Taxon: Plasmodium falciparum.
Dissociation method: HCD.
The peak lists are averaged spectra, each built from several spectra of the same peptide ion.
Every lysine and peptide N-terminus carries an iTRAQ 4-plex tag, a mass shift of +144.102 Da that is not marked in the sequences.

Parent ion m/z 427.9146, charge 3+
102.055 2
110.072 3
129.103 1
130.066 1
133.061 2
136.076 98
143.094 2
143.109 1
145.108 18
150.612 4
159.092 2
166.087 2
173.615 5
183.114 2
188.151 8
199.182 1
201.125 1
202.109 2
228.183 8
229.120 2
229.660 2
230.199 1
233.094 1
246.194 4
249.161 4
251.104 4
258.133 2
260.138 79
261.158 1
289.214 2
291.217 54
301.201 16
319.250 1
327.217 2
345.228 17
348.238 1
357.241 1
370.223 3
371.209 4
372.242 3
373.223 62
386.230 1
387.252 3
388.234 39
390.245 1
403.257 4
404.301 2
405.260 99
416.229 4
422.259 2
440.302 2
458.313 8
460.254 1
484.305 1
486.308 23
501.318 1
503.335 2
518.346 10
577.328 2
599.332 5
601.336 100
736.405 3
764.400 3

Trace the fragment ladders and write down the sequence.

The precursor has m/z 427.9146 and charge 3+, which gives a neutral mass of 1280.722 Da.

We read the y series from the C-terminus, starting from water plus a proton (19.018):
y1 291.217: +272.199 = K(+144.10)
y2 405.260: +114.043 = N
y3 518.346: +113.086 = L/I
Final y -> MH+: 763.38 = a gap (residues unknown)

b series, N-terminal end first, starting from the mass of a proton (1.007):
b1 260.138: +259.131 = D with the terminal +144.10
b2 373.223: +113.085 = L/I
b3 486.308: +113.085 = L/I
b4 601.336: +115.028 = D
b5 764.400: +163.064 = Y
Final b -> MH+ less water: 499.32 = a gap (residues unknown)

The assignment is DIIDYINK, and calculation gives its mass as 1280.722 Da. These steps cannot tell L from I.

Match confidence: 99%
Peaks accounted for:
| m/z | ion |
|---|---|
| 136.076 | imm(Y) |
| 145.108 | intact tag |
| 201.125 | ID-CO internal |
| 229.120 | ID internal |
| 260.138 | b1 |
| 291.217 | y1 |
| 345.228 | a2 |
| 373.223 | b2 |
| 387.252 | y2-H2O |
| 388.234 | y2-NH3 |
| 405.260 | y2 |
| 458.313 | a3 |
| 486.308 | b3 |
| 501.318 | y3-NH3 |
| 518.346 | y3 |
| 601.336 | b4 |
| 736.405 | a5 |
| 764.400 | b5 |